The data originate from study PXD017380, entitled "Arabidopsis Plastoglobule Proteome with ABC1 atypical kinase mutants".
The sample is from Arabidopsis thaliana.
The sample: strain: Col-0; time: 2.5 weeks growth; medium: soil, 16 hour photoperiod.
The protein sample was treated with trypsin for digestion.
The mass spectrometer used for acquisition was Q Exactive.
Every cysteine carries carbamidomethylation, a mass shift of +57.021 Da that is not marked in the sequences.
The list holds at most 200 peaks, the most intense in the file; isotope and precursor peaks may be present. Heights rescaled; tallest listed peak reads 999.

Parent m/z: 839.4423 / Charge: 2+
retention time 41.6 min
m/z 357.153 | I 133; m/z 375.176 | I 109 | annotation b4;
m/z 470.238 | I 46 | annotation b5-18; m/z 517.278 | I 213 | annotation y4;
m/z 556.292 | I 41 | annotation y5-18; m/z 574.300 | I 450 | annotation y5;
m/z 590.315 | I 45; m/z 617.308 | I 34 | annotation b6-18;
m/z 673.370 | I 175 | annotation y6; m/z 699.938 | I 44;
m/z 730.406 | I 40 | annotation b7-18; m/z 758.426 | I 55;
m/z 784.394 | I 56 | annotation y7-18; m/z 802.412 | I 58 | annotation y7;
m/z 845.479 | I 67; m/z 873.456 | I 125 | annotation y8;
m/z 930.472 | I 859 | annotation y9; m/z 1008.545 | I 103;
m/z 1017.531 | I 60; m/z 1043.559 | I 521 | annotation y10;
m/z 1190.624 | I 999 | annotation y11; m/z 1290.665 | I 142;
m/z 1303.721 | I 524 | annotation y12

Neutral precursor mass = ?
1676.870 Da. Working: subtract the proton mass 1.00728 from the m/z, then multiply by 2.

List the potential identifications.
GMSVIFIGAEVGPWSK (99%)